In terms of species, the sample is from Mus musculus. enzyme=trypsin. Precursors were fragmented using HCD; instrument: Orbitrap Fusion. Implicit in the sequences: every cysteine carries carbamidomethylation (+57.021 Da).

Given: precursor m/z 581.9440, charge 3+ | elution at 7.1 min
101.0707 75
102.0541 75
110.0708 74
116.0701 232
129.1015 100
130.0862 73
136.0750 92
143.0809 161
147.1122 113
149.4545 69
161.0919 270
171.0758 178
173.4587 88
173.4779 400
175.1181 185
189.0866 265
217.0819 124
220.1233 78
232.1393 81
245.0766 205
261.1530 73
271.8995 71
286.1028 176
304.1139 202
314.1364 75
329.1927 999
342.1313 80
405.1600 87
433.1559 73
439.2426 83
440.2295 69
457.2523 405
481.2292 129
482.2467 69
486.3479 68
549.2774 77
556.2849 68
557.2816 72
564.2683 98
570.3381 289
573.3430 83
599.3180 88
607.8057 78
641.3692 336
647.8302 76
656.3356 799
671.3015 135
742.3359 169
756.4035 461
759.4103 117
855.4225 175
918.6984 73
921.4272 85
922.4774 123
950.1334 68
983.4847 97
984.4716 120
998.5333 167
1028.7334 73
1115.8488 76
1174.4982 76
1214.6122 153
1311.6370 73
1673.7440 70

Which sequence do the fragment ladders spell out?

The uncharged mass of the precursor at m/z 581.9440 (3+) is 1742.810 Da.

The y ladder begins at 19.018 (water plus a proton) and is read from the C-terminus:
y1 175.1181: +156.1003 = R
y2 232.1393: +57.0212 = G
y3 329.1927: +97.0534 = P
y4 457.2523: +128.0596 = Q
y5 570.3381: +113.0858 = L/I
y6 641.3692: +71.0311 = A
y7 756.4035: +115.0343 = D
y? 998.5333: +242.1298 = a gap that fits E + L/I, or K + N (order open)
y? 1214.6122: +216.0789 = a gap that fits D + T, or E + S (order open)
Remainder from the last y ion to MH+: 529.21 = a gap, not read here

Beginning at a proton (1.007), read the b ions from the N-terminus:
b2 189.0866: +188.0793 = a gap that fits G + M, or S + T (order open)
b3 304.1139: +115.0273 = D
b4 433.1559: +129.0420 = E
b? 1174.4982: +741.3423 = a gap, not read here

Between the cleavages of b 433.1559 and y 1214.6122, by the precursor mass: 97.06 = P

Reading, N- to C-terminus: <188.0793>DEP<216.0789><242.1298>DALQPGR (unresolved stretches are given as masses). I and L are not distinguished.

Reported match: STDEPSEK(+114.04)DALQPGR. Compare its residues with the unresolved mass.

Gap 188.0793 -> ST (188.080)
Gap 216.0789 -> SE (216.075)
Gap 242.1298 -> K(+114.04) (242.138)
Total: 1742.807 Da calculated, 1742.810 Da from the precursor.

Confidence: 99%
Peak labels: 175.12: y1; 232.14: y2; 329.19: y3; 457.25: y4; 570.34: y5; 641.37: y6; 756.40: y7; 998.53: y8; 1214.61: y10; 607.81: y10++; 656.34: y11++; 189.09: b2; 304.11: b3; 433.16: b4; 1174.50: b10; 439.24: y4-H2O; 440.23: y4-NH3; 647.83: y11-NH3++; 171.08: b2-H2O; 286.10: b3-H2O; 161.09: a2; 405.16: a4; 217.08: internal TD; 245.08: internal DE; 314.14: internal EPS; 342.13: internal DEP; 671.30: internal PSEK(+114.04)D; 742.34: internal PSEK(+114.04)DA; 101.07: immonium Q; 102.05: immonium E